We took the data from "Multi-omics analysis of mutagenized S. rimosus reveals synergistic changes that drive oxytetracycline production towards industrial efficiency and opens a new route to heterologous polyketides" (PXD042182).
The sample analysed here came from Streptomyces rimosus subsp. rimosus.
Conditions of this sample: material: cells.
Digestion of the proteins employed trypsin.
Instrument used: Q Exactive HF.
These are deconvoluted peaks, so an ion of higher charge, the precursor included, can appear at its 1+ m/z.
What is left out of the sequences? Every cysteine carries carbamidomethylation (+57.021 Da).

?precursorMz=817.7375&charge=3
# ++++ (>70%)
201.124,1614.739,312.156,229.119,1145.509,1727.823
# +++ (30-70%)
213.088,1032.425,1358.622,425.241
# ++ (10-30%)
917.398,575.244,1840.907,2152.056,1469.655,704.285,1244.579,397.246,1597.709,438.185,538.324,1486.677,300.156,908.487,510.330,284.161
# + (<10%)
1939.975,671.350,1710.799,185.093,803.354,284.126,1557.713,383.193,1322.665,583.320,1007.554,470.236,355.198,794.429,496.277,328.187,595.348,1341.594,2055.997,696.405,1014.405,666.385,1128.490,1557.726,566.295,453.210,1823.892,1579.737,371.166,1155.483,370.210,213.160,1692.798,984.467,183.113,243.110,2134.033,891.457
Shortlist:
1. DLAPDVILGAQNVLDNVEHCMK, confident
Modified residues: only the fixed ones | Molecular formula: C104H171N29O35S2 | Theoretical neutral mass: 2450.1934 Da | Matched intensity: 86% | Cleavages seen: 17 of 21 | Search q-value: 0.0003 | Source protein: Alanine dehydrogenase (SRIMR7_37745, A0ABY3ZEW4) | Organism: Streptomyces rimosus | Neutral mass: 2450.191 Da
Fragment matches: y3 = 438.185; y4 = 575.244; y5 = 704.285; y6 = 803.354; y7 = 917.398; y8 = 1032.425; y9 = 1145.509; y10 = 1244.579; y11 = 1358.622; y12 = 1486.677; y13 = 1557.713; y14 = 1614.739; y15 = 1727.823; y16 = 1840.907; y17 = 1939.975; y19 = 2152.056; b2 = 229.119; b3 = 300.156; y9-NH3 = 1128.490; y11-NH3 = 1341.594; y12-NH3 = 1469.655; y14-NH3 = 1597.709; y15-NH3 = 1710.799; y16-NH3 = 1823.892; y19-H2O = 2134.033; a2 = 201.124; PD-CO internal = 185.093; PD internal = 213.088; VI internal = 213.160; QN internal = 243.110; APD internal = 284.126; PDV internal = 312.156; DVI internal = 328.187; LGAQ internal = 370.210; GAQN internal = 371.166; APDV internal = 383.193; PDVI internal = 425.241; PDVIL internal = 538.324; PDVILG internal = 595.348